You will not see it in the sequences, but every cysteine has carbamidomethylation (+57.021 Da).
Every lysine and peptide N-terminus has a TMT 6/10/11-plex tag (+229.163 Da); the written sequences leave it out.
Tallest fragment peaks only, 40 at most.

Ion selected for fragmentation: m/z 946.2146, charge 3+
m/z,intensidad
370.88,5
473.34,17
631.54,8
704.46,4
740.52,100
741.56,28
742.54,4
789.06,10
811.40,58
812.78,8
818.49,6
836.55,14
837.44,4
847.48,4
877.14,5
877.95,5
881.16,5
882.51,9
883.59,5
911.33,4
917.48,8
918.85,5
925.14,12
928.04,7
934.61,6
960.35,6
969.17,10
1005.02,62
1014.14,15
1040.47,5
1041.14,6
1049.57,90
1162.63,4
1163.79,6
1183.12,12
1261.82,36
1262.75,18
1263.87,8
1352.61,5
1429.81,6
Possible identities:
1. ESTASLVMNVPAPIITTAAPVAPK (very likely)
Molecular formula: C122[13C]8H220N28[15N]2O37S
Calculated mass: 2835.6185 Da
Precursor mass error: +1.2 ppm
Explained intensity: 77%
Backbone bonds with an ion: 10 of 23
Protein match: ABC transporter F family member 1 (PAPYR_3329, A0ABQ8UQK7)
Residues: 930-953
Measured neutral mass: 2835.622 Da
Order not shown by the fragments: E1-L6, M8-N9, P11-A12, P13-I15, P20-A22, P23-K24
What each peak is: 370.88 (y_5^2); 473.34 (y_2); 704.46 (y_12^2); 740.52 (y_5); 741.56 (y_5+i); 811.40 (y_6); 818.49 (b_6); 877.14 (b_15^2); 882.51 (y_7); 883.59 (y_7+i); 917.48 (b_7); 969.17 (b_17-H2O^2); 1005.02 (b_18-H2O^2 or b_18-NH3^2); 1049.57 (b_19^2); 1162.63 (b_9); 1183.12 (b_22^2); 1261.82 (b_10); 1262.75 (b_10+i); 1429.81 (b_12)

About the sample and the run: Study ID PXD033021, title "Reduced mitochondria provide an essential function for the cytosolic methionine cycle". The sample was obtained from Paratrimastix pyriformis. Recorded for this sample: material: cells; tmt channels: differential centrifugation subcellular fractions (LOPIT). The digesting enzyme was trypsin. Spectra from Orbitrap Fusion, fragmentation method CID. Fragment m/z values are accurate only to about 0.5.